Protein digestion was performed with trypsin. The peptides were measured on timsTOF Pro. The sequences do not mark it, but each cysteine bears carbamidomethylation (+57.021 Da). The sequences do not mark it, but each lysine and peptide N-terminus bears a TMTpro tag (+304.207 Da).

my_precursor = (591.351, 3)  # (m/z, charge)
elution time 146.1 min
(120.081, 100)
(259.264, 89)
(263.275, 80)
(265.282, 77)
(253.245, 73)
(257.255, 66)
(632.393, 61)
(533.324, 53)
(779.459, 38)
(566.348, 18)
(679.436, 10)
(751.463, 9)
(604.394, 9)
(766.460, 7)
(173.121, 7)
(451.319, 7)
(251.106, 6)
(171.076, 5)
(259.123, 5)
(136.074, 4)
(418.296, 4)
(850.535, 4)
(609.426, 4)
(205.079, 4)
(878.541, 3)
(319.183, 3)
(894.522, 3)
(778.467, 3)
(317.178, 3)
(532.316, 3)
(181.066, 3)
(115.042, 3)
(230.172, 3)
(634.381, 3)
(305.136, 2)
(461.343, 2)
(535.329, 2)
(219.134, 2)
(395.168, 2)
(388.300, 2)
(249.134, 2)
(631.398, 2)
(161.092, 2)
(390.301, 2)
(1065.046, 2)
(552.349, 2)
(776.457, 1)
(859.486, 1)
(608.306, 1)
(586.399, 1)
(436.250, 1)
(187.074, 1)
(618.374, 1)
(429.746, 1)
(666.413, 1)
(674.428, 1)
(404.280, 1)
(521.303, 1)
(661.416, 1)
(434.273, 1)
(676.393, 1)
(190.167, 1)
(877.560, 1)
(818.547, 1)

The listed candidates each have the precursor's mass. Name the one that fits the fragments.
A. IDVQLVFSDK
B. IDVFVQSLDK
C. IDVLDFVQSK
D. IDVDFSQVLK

(B)
Matched b and y ions stand at 5 for A, 10 for B, 5 for C and 4 for D.

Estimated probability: 99%
Peak labels: Imm-F at 120.081, b3 at 632.393, b2 at 533.324, b4 at 779.459, y2 at 566.348, y3 at 679.436, a4 at 751.463, a3 at 604.394, y4 at 766.460, y1 at 451.319, b1 at 418.296, a5 at 850.535, b5 at 878.541, y5 at 894.522, a1 at 390.301, y3-H2O at 661.416